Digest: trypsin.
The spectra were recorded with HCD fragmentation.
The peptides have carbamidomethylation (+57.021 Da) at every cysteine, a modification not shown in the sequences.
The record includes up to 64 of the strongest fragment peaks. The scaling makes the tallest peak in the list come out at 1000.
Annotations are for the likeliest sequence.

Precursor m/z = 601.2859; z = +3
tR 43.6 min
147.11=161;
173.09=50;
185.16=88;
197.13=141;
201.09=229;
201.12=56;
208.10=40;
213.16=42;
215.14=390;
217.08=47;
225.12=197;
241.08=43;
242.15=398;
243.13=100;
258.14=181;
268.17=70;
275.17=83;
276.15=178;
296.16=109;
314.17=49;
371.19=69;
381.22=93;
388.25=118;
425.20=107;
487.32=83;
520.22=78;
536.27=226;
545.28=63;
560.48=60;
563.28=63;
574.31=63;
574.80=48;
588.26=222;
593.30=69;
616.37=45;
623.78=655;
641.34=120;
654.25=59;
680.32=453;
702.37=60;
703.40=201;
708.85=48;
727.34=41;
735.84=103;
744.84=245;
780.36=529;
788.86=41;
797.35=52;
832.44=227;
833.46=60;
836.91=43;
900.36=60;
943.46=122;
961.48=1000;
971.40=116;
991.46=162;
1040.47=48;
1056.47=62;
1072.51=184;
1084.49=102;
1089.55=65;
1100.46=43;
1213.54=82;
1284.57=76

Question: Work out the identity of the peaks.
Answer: 623.78 -> y11++ | 780.36 -> y14++ | 680.32 -> y12++ | 242.15 -> IAG internal | 215.14 -> a2 | 744.84 -> y13++ | 201.09 -> AQ[Deamidated] internal | 588.26 -> y10++ | 225.12 -> b2-H2O | 258.14 -> y2-H2O | 276.15 -> y2 | 147.11 -> y1 | 296.16 -> b3-H2O | 425.20 -> b4-H2O | 735.84 -> y13-H2O++ | 243.13 -> b2 | 520.22 -> y4 | 371.19 -> Q[Deamidated]IAG internal | 173.09 -> AQ[Deamidated]-CO internal | 314.17 -> b3 | 836.91 -> y15++

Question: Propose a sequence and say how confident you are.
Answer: ELAQ[Deamidated]IAGRPTEDEDEK (near certain)

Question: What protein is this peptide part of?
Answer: Protein phosphatase 1G (PPM1G, O15355), residues 113 to 128.

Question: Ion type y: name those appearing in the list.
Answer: y1, y2, y4, y10, y11, y12, y13, y14 and y15.

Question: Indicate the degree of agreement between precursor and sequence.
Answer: By calculation the m/z is 601.2865, which means an error of -1.0 ppm.